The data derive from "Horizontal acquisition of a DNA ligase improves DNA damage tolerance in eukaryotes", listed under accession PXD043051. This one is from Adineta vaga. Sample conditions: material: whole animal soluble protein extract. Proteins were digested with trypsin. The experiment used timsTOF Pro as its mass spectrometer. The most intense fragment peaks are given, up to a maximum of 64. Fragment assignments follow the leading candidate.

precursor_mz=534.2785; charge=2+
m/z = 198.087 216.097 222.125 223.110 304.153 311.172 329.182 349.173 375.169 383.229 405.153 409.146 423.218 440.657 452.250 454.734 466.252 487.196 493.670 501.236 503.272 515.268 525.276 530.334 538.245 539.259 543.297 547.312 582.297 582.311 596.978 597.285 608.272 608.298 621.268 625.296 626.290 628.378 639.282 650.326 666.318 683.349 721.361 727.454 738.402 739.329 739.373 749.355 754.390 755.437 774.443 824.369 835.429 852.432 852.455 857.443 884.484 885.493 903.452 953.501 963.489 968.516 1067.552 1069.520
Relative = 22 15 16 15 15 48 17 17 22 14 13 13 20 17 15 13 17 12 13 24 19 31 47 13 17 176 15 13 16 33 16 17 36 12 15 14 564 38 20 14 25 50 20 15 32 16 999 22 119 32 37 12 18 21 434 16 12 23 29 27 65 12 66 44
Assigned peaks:
539.259 → y4
626.290 → y5 +S
739.373 → y6 +I
852.455 → y7 +I
953.501 → y8 +T
216.097 → b2 +NT
329.182 → b3 +I
608.272 → y5-H2O
721.361 → y6-H2O
835.429 → y7-NH3
198.087 → b2-H2O
311.172 → b3-H2O
525.276 → precursor-H2O++
1067.552 → precursor
Proposed peptides:
- NTIISSYNR	0.99
Elemental formula: C45H74N14O16
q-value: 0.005
Order not fixed by the main ion series: S6-R9